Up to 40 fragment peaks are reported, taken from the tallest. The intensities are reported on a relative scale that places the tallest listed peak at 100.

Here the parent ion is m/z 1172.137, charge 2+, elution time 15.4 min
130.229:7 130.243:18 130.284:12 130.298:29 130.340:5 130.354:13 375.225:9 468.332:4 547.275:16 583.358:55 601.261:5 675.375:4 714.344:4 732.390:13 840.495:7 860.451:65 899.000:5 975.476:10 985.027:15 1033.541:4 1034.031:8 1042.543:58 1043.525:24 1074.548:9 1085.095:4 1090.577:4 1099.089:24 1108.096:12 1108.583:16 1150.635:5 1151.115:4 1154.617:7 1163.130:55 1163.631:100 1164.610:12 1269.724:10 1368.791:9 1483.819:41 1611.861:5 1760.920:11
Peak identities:
ion	m/z
precursor-NH3^2+	1163.63
y9	860.45
b20^2+	1042.54
b5	583.36
precursor-H2O^2+	1163.13
b13	1483.82
b21^2+	1099.09
y5	547.28
b19^2+	985.03
y7	732.39
y17	1760.92
y10	975.48
b11	1269.72
b12	1368.79
y11	1074.55
y3	375.23
b20-NH3^2+	1034.03
b7	840.50
b17^2+	899.00
b15	1611.86
b20-H2O^2+	1033.54
b21-NH3^2+	1090.58
y6	675.38
b4	468.33
Top hit: RVVIDKENTTIVDGAGKGDDIK, 0.99
Modifications: none | Elemental formula: C99H171N29O36 | Cleavages seen: 12 of 21 | Protein: Chaperonin GroEL (groEL, Q72AL6) | Location: 322-343 | Species: Nitratidesulfovibrio vulgaris | Neutral mass: 2342.259 Da

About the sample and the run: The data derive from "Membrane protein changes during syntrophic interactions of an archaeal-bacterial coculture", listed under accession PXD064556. Species in the dataset: Nitratidesulfovibrio vulgaris str. Hildenborough and Methanococcus maripaludis S2. Proteins were subjected to digestion with trypsin. How were the spectra acquired? On Orbitrap Exploris 480, using HCD.